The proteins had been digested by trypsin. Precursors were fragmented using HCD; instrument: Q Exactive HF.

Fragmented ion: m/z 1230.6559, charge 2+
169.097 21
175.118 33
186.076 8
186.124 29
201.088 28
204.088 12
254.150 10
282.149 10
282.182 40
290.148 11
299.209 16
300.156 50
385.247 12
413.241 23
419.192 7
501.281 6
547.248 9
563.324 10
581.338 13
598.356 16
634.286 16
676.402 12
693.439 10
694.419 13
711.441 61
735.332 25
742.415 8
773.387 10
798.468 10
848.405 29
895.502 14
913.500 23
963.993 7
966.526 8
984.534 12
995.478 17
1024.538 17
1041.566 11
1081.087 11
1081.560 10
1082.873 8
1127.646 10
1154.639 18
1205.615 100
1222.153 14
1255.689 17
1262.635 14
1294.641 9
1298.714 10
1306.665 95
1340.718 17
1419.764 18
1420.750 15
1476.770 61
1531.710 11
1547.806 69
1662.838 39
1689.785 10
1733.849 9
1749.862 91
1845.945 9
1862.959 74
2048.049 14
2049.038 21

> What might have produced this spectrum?
EAVLK[Carbamidomethyl]LSDAGITPLFLTSQEDR - 90%

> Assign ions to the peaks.
1205.615 [y10], 1306.665 [y11], 1749.862 [y16], 1862.959 [y17], 1547.806 [y14], 1476.770 [y13], 711.441 [b6], 300.156 [b3], 1662.838 [y15], 175.118 [y1], 848.405 [y7], 201.088 [b2], 735.332 [y6], 913.500 [b8], 413.241 [b4], 2049.038 [y18 isotope], 1154.639 [b11], 1419.764 [y12], 1024.538 [y18 2+], 995.478 [y8], 1255.689 [b12], 299.209 [internal LK[Carbamidomethyl]], 598.356 [b5], 634.286 [y5], 1222.153 [prec-NH3 2+], 2048.049 [y18], 895.502 [b8-H2O], 694.419 [b6-NH3], 581.338 [b5-NH3], 984.534 [b9], 385.247 [a4], 1041.566 [b10], 290.148 [y2], 1081.087 [y19 2+], 693.439 [b6-H2O], 798.468 [b7], 282.149 [b3-H2O], 547.248 [y4], 1845.945 [y17-NH3], 966.526 [b9-H2O], 419.192 [y3]

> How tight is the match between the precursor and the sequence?
The calculated m/z is 1230.6527, so the error is +2.6 ppm.